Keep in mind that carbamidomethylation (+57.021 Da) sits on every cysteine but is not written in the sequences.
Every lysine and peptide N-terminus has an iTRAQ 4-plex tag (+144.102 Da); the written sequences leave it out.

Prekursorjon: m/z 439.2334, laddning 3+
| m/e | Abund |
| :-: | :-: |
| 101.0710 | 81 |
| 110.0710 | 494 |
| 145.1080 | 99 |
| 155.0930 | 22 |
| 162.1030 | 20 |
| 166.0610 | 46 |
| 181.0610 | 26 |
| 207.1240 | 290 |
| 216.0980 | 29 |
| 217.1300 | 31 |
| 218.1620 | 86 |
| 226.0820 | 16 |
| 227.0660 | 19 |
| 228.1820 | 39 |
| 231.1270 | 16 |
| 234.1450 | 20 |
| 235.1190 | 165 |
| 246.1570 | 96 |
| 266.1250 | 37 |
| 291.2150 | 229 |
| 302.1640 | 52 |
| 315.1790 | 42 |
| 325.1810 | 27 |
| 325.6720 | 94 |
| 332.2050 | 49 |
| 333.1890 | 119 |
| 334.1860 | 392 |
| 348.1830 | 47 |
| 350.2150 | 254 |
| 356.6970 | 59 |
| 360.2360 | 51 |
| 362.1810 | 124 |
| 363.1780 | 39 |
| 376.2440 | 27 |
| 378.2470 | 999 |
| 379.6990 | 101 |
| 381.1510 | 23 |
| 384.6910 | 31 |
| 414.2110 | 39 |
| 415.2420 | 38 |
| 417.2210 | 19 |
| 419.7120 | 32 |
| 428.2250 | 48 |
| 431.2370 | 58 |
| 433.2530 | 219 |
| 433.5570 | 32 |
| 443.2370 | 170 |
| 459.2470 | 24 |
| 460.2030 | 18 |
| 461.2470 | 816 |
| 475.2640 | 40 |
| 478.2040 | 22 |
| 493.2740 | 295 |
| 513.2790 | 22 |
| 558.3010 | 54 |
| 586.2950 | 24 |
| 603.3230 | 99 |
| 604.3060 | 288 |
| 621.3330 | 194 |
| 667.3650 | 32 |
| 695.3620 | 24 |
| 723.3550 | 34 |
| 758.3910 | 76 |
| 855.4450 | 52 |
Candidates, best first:
#1 TSQPHQDSK (confidence 0.99)
Mods: only the fixed ones | Molecular formula: C49[13C]6H90N16[15N]2O19 | Monoisotopic mass: 1314.6772 Da | Precursor mass error: +0.9 ppm | Cleavages seen: 8 of 8 | Source protein: Coiled coil domain containing 200 (Ccdc200, A0A1B0GSX1) | Location: 45-53 | Species: Mus musculus | Precursor neutral mass: 1314.678 Da
Explained peaks:
immonium Q: 101.0710
immonium H: 110.0710
tag ion: 145.1080
PH-CO internal: 207.1240
SQ internal: 216.0980
a1+: 218.1620
PH internal: 235.1190
b1+: 246.1570
HQ internal: 266.1250
y1+: 291.2150
y4-H2O++: 302.1640
b2-H2O+: 315.1790
b2+: 333.1890
b5++: 348.1830
y2-H2O+: 360.2360
QPH internal: 363.1780
y2+: 378.2470
y5++: 379.6990
HQD internal: 381.1510
y6-NH3++: 419.7120
y6++: 428.2250
a3+: 433.2530
parent-NH3+++: 433.5570
b3-H2O+: 443.2370
b3+: 461.2470
y3-H2O+: 475.2640
PHQD internal: 478.2040
y3+: 493.2740
b4+: 558.3010
y4-H2O+: 603.3230
y4-NH3+: 604.3060
y4+: 621.3330
a5+: 667.3650
b5+: 695.3620
y5+: 758.3910
y6+: 855.4450

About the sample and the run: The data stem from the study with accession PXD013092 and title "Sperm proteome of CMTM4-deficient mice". The sample comes from Mus musculus. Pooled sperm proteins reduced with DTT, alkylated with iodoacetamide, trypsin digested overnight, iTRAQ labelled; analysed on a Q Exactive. Sample conditions: material: sperm; itraq mix: Cmtm4 knockout and wild type. Proteins were cut into peptides with trypsin. The experiment used Q Exactive as its mass spectrometer.